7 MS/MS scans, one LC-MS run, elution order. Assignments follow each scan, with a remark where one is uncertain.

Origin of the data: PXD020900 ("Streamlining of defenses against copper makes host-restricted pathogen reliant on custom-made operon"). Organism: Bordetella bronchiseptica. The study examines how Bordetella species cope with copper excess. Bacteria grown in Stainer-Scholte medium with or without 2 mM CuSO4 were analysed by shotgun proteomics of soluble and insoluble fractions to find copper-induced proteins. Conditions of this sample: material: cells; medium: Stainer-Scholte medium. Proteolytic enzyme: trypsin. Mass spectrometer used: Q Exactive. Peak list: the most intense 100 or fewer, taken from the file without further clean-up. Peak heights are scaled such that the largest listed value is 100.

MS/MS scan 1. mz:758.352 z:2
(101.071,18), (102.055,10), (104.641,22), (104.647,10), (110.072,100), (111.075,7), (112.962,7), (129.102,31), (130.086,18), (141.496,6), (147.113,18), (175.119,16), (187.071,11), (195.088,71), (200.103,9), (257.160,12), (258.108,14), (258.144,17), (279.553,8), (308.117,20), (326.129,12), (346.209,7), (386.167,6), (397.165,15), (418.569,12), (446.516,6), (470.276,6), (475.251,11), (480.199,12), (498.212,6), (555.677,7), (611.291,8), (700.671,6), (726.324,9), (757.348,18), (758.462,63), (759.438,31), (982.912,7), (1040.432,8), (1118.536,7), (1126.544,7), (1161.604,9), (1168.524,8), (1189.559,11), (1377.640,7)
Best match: HGMATLDAQDEAQK isolated at M+1
How sure: confident
Lower-ranked matches: nothing close
Intensity explained: 62%
Source protein: CobW C-terminal domain-containing protein (BB0181, A0A0H3LGM7)
Protein positions: 142-155
Measured neutral mass: 1514.689 Da (M+1 peak)
Order not fixed by the main ion series: A8-D10, A12-Q13
Matched peaks: y1 147.113, y3 346.209, y4 475.251, y10 1118.536, y11 1189.559, y13 1377.640, b2 195.088, b3 326.129, b4 397.165, b5 498.212, b6 611.291, b7 726.324, y1-H2O 129.102, y1-NH3 130.086, y2-H2O 257.160, y2-NH3 258.144, b3-H2O 308.117, b5-H2O 480.199, internal DA 187.071, internal AQ 200.103, imm Q 101.071, imm E 102.055, imm H 110.072, imm H isotope 111.075

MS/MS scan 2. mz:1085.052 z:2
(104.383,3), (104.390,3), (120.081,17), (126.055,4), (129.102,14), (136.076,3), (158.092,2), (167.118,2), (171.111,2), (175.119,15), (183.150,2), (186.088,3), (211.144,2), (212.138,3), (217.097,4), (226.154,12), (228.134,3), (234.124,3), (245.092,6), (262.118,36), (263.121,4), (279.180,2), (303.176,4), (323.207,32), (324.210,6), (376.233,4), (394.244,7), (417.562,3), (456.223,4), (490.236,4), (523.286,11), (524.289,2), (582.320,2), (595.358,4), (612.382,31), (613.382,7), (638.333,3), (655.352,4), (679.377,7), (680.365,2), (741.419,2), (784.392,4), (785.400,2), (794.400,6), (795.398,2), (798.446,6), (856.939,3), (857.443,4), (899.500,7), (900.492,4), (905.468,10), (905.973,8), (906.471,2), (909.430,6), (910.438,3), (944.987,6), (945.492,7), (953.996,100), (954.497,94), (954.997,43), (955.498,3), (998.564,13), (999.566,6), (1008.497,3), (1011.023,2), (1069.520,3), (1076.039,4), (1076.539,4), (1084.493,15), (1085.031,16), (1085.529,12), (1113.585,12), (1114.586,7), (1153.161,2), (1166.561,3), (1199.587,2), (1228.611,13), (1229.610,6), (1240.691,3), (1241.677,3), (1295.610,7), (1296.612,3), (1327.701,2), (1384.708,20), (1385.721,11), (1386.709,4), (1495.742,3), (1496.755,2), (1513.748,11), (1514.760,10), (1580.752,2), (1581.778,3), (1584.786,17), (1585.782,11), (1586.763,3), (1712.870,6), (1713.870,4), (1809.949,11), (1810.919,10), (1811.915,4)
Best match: FNPPKAEGVDDVTGEPLVQR isolated at M+1
How sure: confident
Lower-ranked matches: nothing close
Intensity explained: 79%
Source protein: Adenylate kinase (adk, Q7WKU8)
Protein positions: 137-156
Measured neutral mass: 2168.089 Da (M+1 peak)
Order not fixed by the main ion series: P16-V18
Matched peaks: y1 175.119, y2 303.176, y5 612.382, y6 741.419, y7 798.446, y8 899.500, y9 998.564, y10 1113.585, y11 1228.611, y12 1327.701, y13 1384.708, y14 1513.748, y15 1584.786, y16 1712.870, y16^2 856.939, y17 1809.949, y17^2 905.468, y18^2 953.996, y19^2 1011.023, b2 262.118, b4 456.223, b6 655.352, b7 784.392, y1-NH3 158.092, y5-NH3 595.358, y14-H2O 1495.742, y18-H2O^2 944.987, y18-NH3^2 945.492, b2-NH3 245.092, b6-NH3 638.333, a2 234.124, parent-NH3^2 1076.039, internal PL-CO 183.150, internal PL 211.144, internal PK 226.154, internal VQ 228.134, internal PPK 323.207, internal PPKA 394.244, internal PPKAE 523.286, internal PKAEGV 582.320, imm F 120.081, b2 isotope 263.121, internal PPK isotope 324.210, internal PPKAE isotope 524.289, y5 isotope 613.382, b7 isotope 785.400, y16^2 isotope 857.443, y17^2 isotope 905.973, y17^2 2nd isotope 906.471, y18^2 isotope 954.497, y18^2 2nd isotope 954.997, y18^2 3rd isotope 955.498, y9 isotope 999.566, parent-NH3^2 isotope 1076.539, y10 isotope 1114.586, y11 isotope 1229.610, y13 isotope 1385.721, y14-H2O isotope 1496.755, y14 isotope 1514.760, y15 isotope 1585.782, y16 isotope 1713.870

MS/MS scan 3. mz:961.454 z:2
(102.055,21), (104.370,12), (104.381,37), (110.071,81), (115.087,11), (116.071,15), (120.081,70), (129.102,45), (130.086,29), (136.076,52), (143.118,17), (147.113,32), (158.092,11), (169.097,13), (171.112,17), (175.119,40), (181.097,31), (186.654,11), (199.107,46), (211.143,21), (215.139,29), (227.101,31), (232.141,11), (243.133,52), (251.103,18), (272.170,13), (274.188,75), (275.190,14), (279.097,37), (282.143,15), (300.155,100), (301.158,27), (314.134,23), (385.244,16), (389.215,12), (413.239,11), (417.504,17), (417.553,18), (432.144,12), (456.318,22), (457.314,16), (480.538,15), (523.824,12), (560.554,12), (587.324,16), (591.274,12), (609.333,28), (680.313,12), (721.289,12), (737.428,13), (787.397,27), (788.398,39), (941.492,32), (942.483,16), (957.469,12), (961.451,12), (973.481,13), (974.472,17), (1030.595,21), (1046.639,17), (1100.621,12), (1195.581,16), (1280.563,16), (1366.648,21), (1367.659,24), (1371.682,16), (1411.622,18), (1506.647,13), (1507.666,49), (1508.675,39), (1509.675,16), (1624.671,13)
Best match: LEGLPESGYGEPVSDDVR isolated at M+3
How sure: confident
Lower-ranked matches: nothing close
Intensity explained: 34%
Source protein: DUF484 family protein (BB0191, A0A0H3LGK8)
Protein positions: 125-142
Measured neutral mass: 1920.893 Da (M+3 peak)
Order not fixed by the main ion series: L1-E2, P5-E6, S7-E11, P12-V13, S14-D15
Matched peaks: y1 175.119, y2 274.188, y3 389.215, y5 591.274, y7 787.397, y12 1280.563, y14 1506.647, b2 243.133, b3 300.155, b4 413.239, y1-NH3 158.092, b3-H2O 282.143, a2 215.139, a4 385.244, internal PES 314.134, imm E 102.055, imm Y 136.076, y2 isotope 275.190, b3 isotope 301.158, y7 isotope 788.398

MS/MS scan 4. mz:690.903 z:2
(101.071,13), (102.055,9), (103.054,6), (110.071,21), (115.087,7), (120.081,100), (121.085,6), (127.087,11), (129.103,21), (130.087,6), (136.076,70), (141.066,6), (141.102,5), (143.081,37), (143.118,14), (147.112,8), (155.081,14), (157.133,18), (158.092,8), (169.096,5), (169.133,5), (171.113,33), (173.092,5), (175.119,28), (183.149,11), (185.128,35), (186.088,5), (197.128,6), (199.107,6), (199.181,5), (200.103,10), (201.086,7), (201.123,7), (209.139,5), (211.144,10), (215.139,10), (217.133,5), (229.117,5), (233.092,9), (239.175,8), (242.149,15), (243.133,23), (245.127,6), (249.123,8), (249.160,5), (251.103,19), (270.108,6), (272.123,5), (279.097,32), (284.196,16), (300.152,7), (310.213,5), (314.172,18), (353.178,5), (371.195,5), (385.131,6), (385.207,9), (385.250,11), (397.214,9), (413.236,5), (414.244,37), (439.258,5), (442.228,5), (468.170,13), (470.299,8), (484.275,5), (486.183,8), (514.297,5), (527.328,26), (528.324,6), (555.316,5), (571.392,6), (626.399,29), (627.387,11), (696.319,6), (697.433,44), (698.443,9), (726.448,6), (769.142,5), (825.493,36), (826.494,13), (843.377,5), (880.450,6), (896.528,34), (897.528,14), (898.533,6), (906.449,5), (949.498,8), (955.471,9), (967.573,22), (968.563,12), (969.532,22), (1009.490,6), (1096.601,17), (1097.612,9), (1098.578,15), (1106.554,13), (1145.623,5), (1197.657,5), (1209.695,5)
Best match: VALEAAQAVLPAAR isolated at M+1
How sure: confident
Lower-ranked matches: nothing close
Intensity explained: 36%
Source protein: Ribonuclease 3 (rnc, Q7WD32)
Protein positions: 218-231
Measured neutral mass: 1379.791 Da (M+1 peak)
Order not fixed by the main ion series: V1-A2, P11-A13
Matched peaks: y1 175.119, y4 414.244, y5 527.328, y6 626.399, y7 697.433, y8 825.493, y9 896.528, y10 967.573, y11 1096.601, y12 1209.695, b2 171.113, b3 284.196, b4 413.236, b5 484.275, b6 555.316, y1-NH3 158.092, y4-NH3 397.214, a2 143.118, internal EAA 272.123, internal VLP 310.213, internal ALE 314.172, internal ALEA 385.207, imm Q 101.071, imm E 102.055, y8 isotope 826.494, y9 isotope 897.528, y9 2nd isotope 898.533, y11 isotope 1097.612

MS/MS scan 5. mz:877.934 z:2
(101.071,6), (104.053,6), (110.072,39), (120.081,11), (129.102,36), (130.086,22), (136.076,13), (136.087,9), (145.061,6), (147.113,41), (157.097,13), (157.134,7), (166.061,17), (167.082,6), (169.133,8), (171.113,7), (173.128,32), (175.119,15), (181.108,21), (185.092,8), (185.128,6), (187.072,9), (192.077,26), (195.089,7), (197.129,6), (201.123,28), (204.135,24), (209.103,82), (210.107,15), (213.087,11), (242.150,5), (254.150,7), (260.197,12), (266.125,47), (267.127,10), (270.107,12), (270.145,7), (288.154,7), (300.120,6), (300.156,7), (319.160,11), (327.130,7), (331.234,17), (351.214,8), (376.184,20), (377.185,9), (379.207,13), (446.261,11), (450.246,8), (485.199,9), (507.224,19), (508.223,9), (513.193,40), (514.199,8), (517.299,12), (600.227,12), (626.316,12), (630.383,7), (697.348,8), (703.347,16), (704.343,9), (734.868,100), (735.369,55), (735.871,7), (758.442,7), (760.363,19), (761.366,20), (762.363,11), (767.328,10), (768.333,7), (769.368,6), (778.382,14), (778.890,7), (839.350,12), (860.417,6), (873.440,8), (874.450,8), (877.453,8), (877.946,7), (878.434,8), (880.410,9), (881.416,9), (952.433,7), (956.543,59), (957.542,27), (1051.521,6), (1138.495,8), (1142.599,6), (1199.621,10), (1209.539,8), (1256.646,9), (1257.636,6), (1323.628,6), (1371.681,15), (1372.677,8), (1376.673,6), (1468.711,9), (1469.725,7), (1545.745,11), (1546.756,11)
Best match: AHGLADSDILGPVMGDGK isolated at M+2
How sure: confident
Lower-ranked matches: nothing close
Intensity explained: 39%
Source protein: Isoleucine--tRNA ligase (ileS, Q7WKD5)
Protein positions: 353-370
Measured neutral mass: 1753.853 Da (M+2 peak)
Order not fixed by the main ion series: A1-H2, D6-D8, P12-V13
Matched peaks: y1 147.113, y2 204.135, y3 319.160, y4 376.184, y5 507.224, y7 703.347, y8 760.363, y9 873.440, b2 209.103, b3 266.125, b4 379.207, b5 450.246, b8 767.328, b9 880.410, y1-H2O 129.102, y1-NH3 130.086, a2 181.108, a4 351.214, internal GLA 242.150, internal GPV 254.150, internal LAD 300.156, imm M 104.053, imm H 110.072, b2 isotope 210.107, b3 isotope 267.127, y4 isotope 377.185, y5 isotope 508.223, y8 isotope 761.366, y8 2nd isotope 762.363, b8 isotope 768.333, y9 isotope 874.450, b9 isotope 881.416

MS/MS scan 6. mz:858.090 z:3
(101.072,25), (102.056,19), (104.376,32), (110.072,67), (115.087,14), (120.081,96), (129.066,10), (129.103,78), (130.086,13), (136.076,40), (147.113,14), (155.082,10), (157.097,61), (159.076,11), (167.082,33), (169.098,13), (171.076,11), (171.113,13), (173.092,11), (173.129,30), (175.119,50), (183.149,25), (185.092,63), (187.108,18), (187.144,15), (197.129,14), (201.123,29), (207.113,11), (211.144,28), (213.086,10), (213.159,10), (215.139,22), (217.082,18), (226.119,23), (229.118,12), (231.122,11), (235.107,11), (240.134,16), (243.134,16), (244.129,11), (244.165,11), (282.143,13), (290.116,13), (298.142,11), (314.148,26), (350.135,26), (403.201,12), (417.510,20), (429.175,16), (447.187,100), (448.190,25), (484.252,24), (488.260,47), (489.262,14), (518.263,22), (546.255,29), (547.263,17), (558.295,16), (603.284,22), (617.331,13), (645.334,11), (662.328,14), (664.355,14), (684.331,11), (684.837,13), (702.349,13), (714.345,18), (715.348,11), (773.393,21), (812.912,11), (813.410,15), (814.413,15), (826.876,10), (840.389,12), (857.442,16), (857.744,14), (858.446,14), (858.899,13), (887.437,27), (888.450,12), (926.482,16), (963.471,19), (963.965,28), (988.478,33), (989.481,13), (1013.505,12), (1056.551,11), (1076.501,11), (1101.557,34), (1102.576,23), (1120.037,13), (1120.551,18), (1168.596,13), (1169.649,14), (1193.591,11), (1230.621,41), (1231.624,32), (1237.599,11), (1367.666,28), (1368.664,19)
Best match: PSFDVVSEVDKHELTNAVDQANR isolated at M+2
How sure: confident
Lower-ranked matches: nothing close
Intensity explained: 64%
Source protein: Nucleotide-binding protein BB1300 (BB1300, Q7WMU0)
Protein positions: 2-24
Measured neutral mass: 2571.248 Da (M+2 peak)
Order not fixed by the main ion series: P1-S2, S7-K11, Q20-N22
Matched peaks: y1 175.119, y4 488.260, y5 603.284, y6 702.349, y7 773.393, y8 887.437, y9 988.478, y10 1101.557, y11 1230.621, y12 1367.666, y12^2 684.331, y17^2 963.471, y20^2 1120.037, y21^2 1193.591, b2 185.092, b4 447.187, b5 546.255, b6 645.334, b2-H2O 167.082, b3-H2O 314.148, b4-H2O 429.175, b7-H2O 714.345, b12-NH3^2 662.328, a2 157.097, a5 518.263, a6 617.331, internal VS-H2O 169.098, internal AV 171.113, internal VS 187.108, internal LT-CO 187.144, internal LT-H2O 197.129, internal EV-CO 201.123, internal SF-CO 207.113, internal LT 215.139, internal SE 217.082, internal EV 229.118, internal SF 235.107, internal EL 243.134, internal DK 244.129, internal SFD 350.135, imm Q 101.072, imm E 102.056, imm H 110.072, imm F 120.081, b4 isotope 448.190, y4 isotope 489.262, b5 isotope 547.263, y12^2 isotope 684.837, b7-H2O isotope 715.348, y17^2 isotope 963.965, y9 isotope 989.481, y11 isotope 1231.624, y12 isotope 1368.664

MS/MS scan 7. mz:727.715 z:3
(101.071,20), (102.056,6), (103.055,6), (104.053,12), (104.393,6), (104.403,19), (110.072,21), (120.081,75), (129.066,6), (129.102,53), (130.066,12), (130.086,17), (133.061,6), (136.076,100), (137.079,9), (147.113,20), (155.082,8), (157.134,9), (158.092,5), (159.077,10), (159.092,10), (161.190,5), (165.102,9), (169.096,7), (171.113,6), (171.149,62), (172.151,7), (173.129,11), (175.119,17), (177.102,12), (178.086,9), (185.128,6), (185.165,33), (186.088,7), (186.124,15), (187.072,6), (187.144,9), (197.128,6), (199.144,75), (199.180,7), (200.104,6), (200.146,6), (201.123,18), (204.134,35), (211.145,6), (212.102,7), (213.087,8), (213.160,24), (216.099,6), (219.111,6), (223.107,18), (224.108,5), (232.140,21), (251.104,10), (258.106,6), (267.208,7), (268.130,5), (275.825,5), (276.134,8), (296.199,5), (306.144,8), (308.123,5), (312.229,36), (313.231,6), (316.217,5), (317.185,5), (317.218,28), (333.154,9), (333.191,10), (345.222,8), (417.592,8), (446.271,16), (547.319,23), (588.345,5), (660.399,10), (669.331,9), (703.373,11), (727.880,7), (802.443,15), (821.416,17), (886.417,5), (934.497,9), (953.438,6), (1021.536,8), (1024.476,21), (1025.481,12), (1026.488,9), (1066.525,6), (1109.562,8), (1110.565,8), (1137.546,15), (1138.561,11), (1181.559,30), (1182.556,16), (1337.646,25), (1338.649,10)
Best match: VVIVTGFQGVDD[Dehydrated]DGHITTLGR
How sure: possible
Lower-ranked matches: VVIVTGFQGVDDD[Dehydrated]GHITTLGR [possible]; VVIVTGFQGVD[Dehydrated]DDGHITTLGR [unlikely]
Localization is not certain.
Source protein: Aspartokinase (L490_1512, A0ABR4R9W2)
Protein positions: 139-159
Measured neutral mass: 2180.123 Da
Matched peaks for the leading candidate: y1 175.119, y2 232.140, y3 345.222, y4 446.271, y5 547.319, y6 660.399, y10 1066.525, y11 1181.559, y13 1337.646, y13^2 669.331, b2 199.144, b3 312.229, y1-NH3 158.092, a2 171.149, internal TGF 306.144, internal GFQ 333.154, imm Q 101.071, imm H 110.072, imm F 120.081, a2 isotope 172.151, b2 isotope 200.146, b3 isotope 313.231, y11 isotope 1182.556, y13 isotope 1338.649